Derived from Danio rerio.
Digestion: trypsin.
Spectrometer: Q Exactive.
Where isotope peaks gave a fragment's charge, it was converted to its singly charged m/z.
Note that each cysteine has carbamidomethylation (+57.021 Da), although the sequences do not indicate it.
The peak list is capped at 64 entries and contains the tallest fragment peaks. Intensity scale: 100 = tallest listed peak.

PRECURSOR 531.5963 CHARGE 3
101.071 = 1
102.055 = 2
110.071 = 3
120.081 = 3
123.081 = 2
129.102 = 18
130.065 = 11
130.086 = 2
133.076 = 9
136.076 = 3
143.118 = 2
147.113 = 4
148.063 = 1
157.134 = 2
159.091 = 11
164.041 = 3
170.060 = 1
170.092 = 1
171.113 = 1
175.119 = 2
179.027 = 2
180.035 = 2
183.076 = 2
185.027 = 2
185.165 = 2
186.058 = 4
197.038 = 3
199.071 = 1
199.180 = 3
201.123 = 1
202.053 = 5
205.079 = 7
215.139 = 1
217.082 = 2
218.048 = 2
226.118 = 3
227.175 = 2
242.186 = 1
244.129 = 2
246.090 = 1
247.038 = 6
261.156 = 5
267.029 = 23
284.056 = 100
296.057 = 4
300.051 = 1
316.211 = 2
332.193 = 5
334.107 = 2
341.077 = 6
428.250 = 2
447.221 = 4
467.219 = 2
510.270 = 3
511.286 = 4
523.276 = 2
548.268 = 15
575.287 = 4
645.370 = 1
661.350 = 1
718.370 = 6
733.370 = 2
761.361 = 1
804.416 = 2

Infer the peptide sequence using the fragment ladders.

Since the precursor at m/z 531.5963 has charge 3+, its neutral mass is 1591.767 Da.

y series, read from the C-terminus, starting from water plus a proton (19.018):
y1 147.113: +128.095 = K
y2 261.156: +114.043 = N
y3 332.193: +71.037 = A
y4 447.221: +115.028 = D
y5 548.268: +101.047 = T
y6 661.350: +113.082 = L/I
y7 718.370: +57.020 = G
Step from the final y ion to the whole peptide (MH+): 874.40 = a stretch of undetermined residues

The b series is read from the N-terminus and starts from a proton (1.007):
b2 242.186: +241.179 = maybe K + L/I; order not shown
b? 428.250: +186.064 = maybe W, or A + D, or E + G; order not shown
b? 575.287: +147.037 = M(+15.99)
b? 761.361: +186.074 = W

Given the precursor mass, the b ion at 761.361 and the y ion at 718.370 break bonds that are 114.05 apart: N

So far the sequence reads [241.179][186.064]M(ox)WNGLTDANK, with masses in place of the unread parts. I and L are not distinguished.

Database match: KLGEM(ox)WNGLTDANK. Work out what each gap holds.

The gap of 241.179 is KL, calculated 241.179.
The gap of 186.064 is GE, calculated 186.064.
Whole peptide: calculated 1591.766 Da, measured 1591.767.

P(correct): 99%
Fragment assignments: 147.113 -> y1; 261.156 -> y2; 332.193 -> y3; 447.221 -> y4; 548.268 -> y5; 661.350 -> y6; 718.370 -> y7; 242.186 -> b2; 428.250 -> b4; 575.287 -> b5; 761.361 -> b6; 129.102 -> y1-H2O; 130.086 -> y1-NH3; 244.129 -> y2-NH3; 511.286 -> b5-CH4SO; 733.370 -> a6; 102.055 -> imm E; 159.091 -> imm W